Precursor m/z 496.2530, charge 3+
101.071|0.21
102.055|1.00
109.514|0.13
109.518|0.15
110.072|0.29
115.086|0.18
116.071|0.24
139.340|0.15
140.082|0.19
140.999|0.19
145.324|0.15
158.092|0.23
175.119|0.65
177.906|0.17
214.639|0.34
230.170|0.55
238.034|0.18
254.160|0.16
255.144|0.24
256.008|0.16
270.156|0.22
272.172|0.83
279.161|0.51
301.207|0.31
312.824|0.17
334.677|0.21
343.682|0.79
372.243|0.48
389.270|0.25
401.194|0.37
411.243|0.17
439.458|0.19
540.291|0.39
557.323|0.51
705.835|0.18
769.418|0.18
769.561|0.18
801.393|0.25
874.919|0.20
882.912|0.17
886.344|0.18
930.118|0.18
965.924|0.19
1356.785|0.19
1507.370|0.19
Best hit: [TMT6plex]-AAQGEDEERPR (prob. 0.99)
Modifications: a TMT 6/10/11-plex tag on the N-terminus; Formula: C57[13C]4H100N19[15N]O23; Error: -0.2 ppm; Backbone bonds with an ion: 9 of 10; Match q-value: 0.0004; Order taken from the database: Q3-G4
Assignments: Imm-Q 101.071 | Imm-E 102.055 | y1-NH3 158.092 | y1 175.119 | y3++ 214.639 | cleaved tag 230.170 | y2-H2O 254.160 | y2-NH3 255.144 | y4-H2O++ 270.156 | y2 272.172 | y4++ 279.161 | b1 301.207 | y5-H2O++ 334.677 | y5++ 343.682 | b2 372.243 | y6++ 401.194 | y3-NH3 411.243 | b4 557.323 | b6 801.393

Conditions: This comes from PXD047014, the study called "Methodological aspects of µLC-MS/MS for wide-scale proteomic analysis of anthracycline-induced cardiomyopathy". Sample: Oryctolagus cuniculus. The study tests whether microflow LC-MS/MS can replace nanoflow LC-MS/MS for deep TMT-based proteomics, applied to rabbit left ventricular myocardium from severe daunorubicin-induced cardiomyopathy. Three daunorubicin-treated and three saline control rabbits were TMT-labelled, pooled, and analysed after 1D or 2D (high-pH fractionation) separation. Enzyme used for proteolysis: trypsin. Note that the data were acquired on Q Exactive with HCD fragmentation.